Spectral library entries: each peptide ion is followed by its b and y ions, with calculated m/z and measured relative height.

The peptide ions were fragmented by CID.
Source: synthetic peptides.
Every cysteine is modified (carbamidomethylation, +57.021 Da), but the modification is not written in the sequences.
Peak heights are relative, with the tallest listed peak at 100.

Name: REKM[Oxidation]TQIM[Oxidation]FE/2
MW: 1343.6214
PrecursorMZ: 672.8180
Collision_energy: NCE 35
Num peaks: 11
286.151 14 b2+
295.129 43 y2+
414.246 29 b3+
442.164 57 y3+
525.757 57 b8++
555.248 29 y4+
561.281 29 b4+
599.291 86 b9++
790.388 43 b6+
903.472 100 b7+
1050.507 29 b8+

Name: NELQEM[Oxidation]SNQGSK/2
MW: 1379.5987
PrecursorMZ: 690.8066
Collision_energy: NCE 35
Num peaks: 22
234.145 4 y2+
244.093 20 b2+
291.166 19 y3+
357.177 46 b3+
419.225 10 y4+
485.235 13 b4+
512.722 8 y9++
533.268 19 y5+
569.264 100 y10++
614.278 21 b5+
620.300 38 y6+
633.785 11 y11++
761.313 20 b6+
767.335 41 y7+
848.345 8 b7+
896.378 84 y8+
962.388 5 b8+
1024.436 79 y9+
1090.447 18 b9+
1137.521 42 y10+
1147.468 6 b10+
1234.500 11 b11+

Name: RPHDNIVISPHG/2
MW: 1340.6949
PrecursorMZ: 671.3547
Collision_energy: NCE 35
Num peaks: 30
213.098 23 y2+
254.161 16 b2+
305.171 2 y6++
310.151 32 y3+
361.713 2 y7++
367.191 5 b6++
391.220 3 b3+
397.183 18 y4+
416.725 13 b7++
473.267 5 b8++
476.248 2 y9++
506.247 31 b4+
510.267 16 y5+
516.783 6 b9++
544.778 6 y10++
565.309 16 b10++
593.304 2 y11++
609.336 29 y6+
620.290 11 b5+
633.839 75 b11++
722.420 4 y7+
733.374 19 b6+
832.442 35 b7+
836.462 24 y8+
945.526 100 b8+
951.489 5 y9+
1032.558 93 b9+
1088.548 18 y10+
1129.611 5 b10+
1185.601 4 y11+

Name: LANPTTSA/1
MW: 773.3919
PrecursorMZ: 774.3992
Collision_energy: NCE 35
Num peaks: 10
278.135 1 y3+
299.171 4 b3+
379.182 2 y4+
396.224 5 b4+
476.235 100 y5+
497.272 12 b5+
590.278 44 y6+
598.320 55 b6+
661.315 3 y7+
685.352 51 b7+